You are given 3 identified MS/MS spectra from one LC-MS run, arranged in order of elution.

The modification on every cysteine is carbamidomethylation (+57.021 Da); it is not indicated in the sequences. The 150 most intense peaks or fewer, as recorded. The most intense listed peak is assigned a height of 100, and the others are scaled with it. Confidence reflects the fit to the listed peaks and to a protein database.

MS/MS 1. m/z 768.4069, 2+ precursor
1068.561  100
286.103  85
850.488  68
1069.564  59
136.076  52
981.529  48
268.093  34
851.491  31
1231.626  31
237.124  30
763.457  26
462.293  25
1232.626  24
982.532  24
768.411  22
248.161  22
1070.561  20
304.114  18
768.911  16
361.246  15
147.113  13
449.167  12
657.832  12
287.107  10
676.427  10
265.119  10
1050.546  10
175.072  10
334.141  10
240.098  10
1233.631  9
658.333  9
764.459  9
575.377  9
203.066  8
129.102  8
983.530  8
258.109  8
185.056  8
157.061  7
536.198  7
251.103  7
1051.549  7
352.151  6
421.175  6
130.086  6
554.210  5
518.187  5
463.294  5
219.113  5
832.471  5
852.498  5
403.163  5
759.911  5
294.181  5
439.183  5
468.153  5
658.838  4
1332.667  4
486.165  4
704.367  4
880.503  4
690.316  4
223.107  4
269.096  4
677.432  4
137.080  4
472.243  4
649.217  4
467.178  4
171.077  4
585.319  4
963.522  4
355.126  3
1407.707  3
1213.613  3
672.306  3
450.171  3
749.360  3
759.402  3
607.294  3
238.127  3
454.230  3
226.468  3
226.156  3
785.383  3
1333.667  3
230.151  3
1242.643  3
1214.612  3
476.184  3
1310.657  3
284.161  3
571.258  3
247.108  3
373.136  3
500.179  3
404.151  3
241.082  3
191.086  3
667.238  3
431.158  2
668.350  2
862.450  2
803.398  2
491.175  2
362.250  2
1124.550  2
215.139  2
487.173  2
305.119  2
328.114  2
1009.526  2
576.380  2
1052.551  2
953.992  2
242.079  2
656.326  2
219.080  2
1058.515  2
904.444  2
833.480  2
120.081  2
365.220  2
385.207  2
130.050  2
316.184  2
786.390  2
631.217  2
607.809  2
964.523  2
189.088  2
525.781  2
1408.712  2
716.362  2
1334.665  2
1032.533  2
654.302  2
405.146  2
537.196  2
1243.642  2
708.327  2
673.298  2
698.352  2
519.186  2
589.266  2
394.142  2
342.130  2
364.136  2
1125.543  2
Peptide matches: {"KPSVDEPFSALAFK": "good"}
Fragment ions:
- immonium F, 120.081
- y1-H2O, 129.102
- y1-NH3, 130.086
- y1, 147.113
- b2, 226.156
- y2, 294.181
- y3, 365.220
- b6, 656.326
- y13 2+, 704.367
- precursor-H2O 2+, 759.402
- precursor-NH3 2+, 759.911
- precursor 2+, 768.411
- precursor 2+ 13C, 768.911
- y8, 880.503
- y9, 1009.526
- b10, 1058.515
- y10, 1124.550
- b12, 1242.643
- b12 13C, 1243.642
- y12, 1310.657
- y13, 1407.707
- y13 13C, 1408.712
Probably mixed in: DSTYSMSSTLTLTK, charge 2, m/z 767.87; its peaks: b2 203.066, y2 248.161, b3 304.114, y3 361.246, y4 462.293, b4 467.178, b5 554.210, y5 575.377, y6 676.427, y7 763.457, y8 850.488, y9 981.529, y10 1068.561, y11 1231.626, y12 1332.667

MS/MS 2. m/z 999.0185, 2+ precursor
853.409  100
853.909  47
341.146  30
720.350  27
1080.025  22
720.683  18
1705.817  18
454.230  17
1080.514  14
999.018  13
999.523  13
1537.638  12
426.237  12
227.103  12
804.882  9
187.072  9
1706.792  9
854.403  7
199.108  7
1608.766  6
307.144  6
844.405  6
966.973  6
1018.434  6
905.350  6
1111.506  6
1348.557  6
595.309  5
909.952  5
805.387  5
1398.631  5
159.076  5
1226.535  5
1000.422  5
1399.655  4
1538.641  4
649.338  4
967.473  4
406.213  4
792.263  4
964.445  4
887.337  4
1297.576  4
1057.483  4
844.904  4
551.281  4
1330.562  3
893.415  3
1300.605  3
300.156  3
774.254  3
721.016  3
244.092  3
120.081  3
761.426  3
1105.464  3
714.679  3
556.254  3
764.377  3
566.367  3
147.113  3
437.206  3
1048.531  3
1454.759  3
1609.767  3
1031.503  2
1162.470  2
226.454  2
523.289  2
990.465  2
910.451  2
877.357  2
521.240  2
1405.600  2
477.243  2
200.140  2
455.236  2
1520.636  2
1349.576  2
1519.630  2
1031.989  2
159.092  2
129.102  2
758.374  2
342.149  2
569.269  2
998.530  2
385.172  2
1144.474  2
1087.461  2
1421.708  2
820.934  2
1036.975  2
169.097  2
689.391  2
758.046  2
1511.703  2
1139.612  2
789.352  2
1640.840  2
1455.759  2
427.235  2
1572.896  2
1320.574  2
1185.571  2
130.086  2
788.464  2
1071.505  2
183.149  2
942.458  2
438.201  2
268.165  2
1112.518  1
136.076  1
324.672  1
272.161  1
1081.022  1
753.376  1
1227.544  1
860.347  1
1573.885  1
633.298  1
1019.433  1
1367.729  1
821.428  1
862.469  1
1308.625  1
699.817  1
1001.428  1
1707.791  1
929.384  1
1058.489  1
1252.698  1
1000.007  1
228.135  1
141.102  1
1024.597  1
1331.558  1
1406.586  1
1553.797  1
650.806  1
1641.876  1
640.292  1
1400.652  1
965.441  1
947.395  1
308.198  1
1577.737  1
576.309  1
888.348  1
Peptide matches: {"DAGISVSDIDHVVLVGGSTR": "good"}
Fragment ions:
- a2, 159.076
- b2, 187.072
- b3, 244.092
- y5, 477.243
- y6, 576.309
- y7, 689.391
- y8, 788.464
- y16 2+, 820.934
- y16 2+ 13C, 821.428
- precursor 2+, 999.018
- precursor 2+ 13C, 999.523
- y10, 1024.597
- y11, 1139.612
- y12, 1252.698
- b13, 1308.625
- y13, 1367.729
- b14, 1421.708
- y14, 1454.759
- y14 13C, 1455.759
- y16, 1640.840

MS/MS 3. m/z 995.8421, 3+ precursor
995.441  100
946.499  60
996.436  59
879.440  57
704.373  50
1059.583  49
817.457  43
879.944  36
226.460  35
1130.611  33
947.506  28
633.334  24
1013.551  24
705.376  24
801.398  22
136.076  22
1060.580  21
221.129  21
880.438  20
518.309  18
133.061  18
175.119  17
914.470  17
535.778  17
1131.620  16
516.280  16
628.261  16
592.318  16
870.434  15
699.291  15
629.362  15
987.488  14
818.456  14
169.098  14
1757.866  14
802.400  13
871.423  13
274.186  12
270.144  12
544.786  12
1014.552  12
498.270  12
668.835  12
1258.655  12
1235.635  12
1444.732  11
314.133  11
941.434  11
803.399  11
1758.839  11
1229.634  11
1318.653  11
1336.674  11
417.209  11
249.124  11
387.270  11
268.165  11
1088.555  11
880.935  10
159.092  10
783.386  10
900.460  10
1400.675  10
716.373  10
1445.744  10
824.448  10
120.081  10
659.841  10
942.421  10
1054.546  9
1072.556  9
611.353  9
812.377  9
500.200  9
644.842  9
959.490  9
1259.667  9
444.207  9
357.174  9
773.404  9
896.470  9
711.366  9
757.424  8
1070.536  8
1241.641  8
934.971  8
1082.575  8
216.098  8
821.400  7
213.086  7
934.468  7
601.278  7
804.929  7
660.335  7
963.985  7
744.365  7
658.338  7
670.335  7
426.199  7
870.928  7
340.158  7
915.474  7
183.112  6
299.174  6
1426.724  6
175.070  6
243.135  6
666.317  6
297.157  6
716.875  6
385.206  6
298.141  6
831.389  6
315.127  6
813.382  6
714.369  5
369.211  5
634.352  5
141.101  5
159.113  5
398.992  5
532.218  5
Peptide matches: {"LGVDTDSLLVSQPDTGEQALEIADMLVR": "firm"}
Fragment ions:
- y1, 175.119
- internal-PD, 213.086
- internal-SQ, 216.098
- internal-LE, 243.135
- y2, 274.186
- internal-PDT, 314.133
- internal-GEQ, 315.127
- b4, 385.206
- y3, 387.270
- internal-PDTGE, 500.200
- y4, 518.309
- b6, 601.278
- y5, 633.334
- y6, 704.373
- y6 13C, 705.376
- y13-NH3 2+, 714.369
- y14 2+, 773.404
- b8-H2O, 783.386
- b8, 801.398
- b8 13C, 802.400
- b8 13C2, 803.399
- y7, 817.457
- y7 13C, 818.456
- y16-H2O 2+, 870.434
- y16-H2O 2+ 13C, 870.928
- y16-H2O 2+ 13C2, 871.423
- y16 2+, 879.440
- y16 2+ 13C, 879.944
- b9-H2O, 896.470
- b9, 914.470
- b9 13C, 915.474
- y17-H2O 2+, 934.468
- y17-H2O 2+ 13C, 934.971
- y8, 946.499
- y8 13C, 947.506
- b10, 1013.551
- b10 13C, 1014.552
- y9, 1059.583
- y9 13C, 1060.580
- b11-H2O, 1082.575
- y10, 1130.611
- y10 13C, 1131.620
- y11-NH3, 1241.641
- y13-H2O, 1426.724
- y13, 1444.732
- y13 13C, 1445.744
- y16, 1757.866

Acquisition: The study examines the function of DivIVA-domain proteins of Mycobacterium smegmatis, here the interaction partners of Msm5083 in lipid biogenesis. Anti-FLAG immunoprecipitates from a strain expressing 3XFLAG-tagged Msm5083 and from a control strain carrying the empty 3XFLAG vector, both grown 12 h, were compared in four biological replicates each. Sample conditions: organism: Mycobacterium smegmatis; material: cell lysate immunoprecipitate; treatment: anti-FLAG pull-down; time: 12 h growth. The enzyme used for digestion was trypsin. The measurements used orbitrap as the mass spectrometer and HCD for fragmentation.